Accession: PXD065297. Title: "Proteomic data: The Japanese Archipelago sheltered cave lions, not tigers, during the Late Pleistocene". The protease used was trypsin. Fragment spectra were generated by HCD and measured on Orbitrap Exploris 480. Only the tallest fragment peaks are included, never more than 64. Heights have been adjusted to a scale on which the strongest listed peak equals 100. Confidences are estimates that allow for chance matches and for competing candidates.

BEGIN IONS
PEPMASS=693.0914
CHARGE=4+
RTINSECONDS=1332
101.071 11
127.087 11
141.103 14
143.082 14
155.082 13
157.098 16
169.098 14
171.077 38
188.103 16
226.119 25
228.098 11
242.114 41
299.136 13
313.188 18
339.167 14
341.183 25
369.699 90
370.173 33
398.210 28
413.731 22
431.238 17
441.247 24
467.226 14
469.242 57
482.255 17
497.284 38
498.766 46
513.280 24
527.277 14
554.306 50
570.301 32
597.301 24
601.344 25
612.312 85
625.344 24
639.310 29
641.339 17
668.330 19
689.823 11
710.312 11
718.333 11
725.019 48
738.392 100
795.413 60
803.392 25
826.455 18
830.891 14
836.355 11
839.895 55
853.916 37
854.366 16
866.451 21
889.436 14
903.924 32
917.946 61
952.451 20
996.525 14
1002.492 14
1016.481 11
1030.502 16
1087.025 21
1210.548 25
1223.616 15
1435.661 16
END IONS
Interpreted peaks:
497.284	y5
554.306	y6 +G
625.344	y7 +A
738.392	y8 +P[Oxidation]
369.699	y8++
795.413	y9 +G
398.210	y9++
866.451	y10 +A
482.255	y11++ +P
803.392	y18++
853.916	y19++ +T
889.436	y20++ +A
917.946	y21++ +G
668.330	y23+++ +PA
1030.502	y24++ +G
1087.025	y25++ +P[Oxidation]
725.019	y25+++
242.114	b3 +GAP[Oxidation]
299.136	b4 +G
370.173	b5 +A
469.242	b6 +V
597.301	b8 +GA
839.895	b20++
903.924	b22++ +AG
952.451	b23++ +P
1016.481	b25++ +AG
830.891	b20-H2O++
101.071	a2
441.247	a6
127.087	int. GP-CO
141.103	int. PA-CO
143.082	int. P[Oxidation]G-CO
155.082	int. GP
157.098	int. VG
169.098	int. PA
171.077	int. P[Oxidation]G
226.119	int. GPA
339.167	int. AP[Oxidation]GP
341.183	int. P[Oxidation]GAV
467.226	int. P[Oxidation]GPAGA
Peptide matches: {"GAP[Oxidation]GAVGAP[Oxidation]GPAGATGDRGEAGPAGP[Oxidation]AGPAGPR": "40%", "GAP[Oxidation]GAVGAP[Oxidation]GPAGATGDRGEAGPAGPAGP[Oxidation]AGPR": "15%", "GAP[Oxidation]GAVGAP[Oxidation]GPAGATGDRGEAGPAGPAGPAGP[Oxidation]R": "15%"}
The site of the modification is ambiguous.
Neutral mass: 2768.336 Da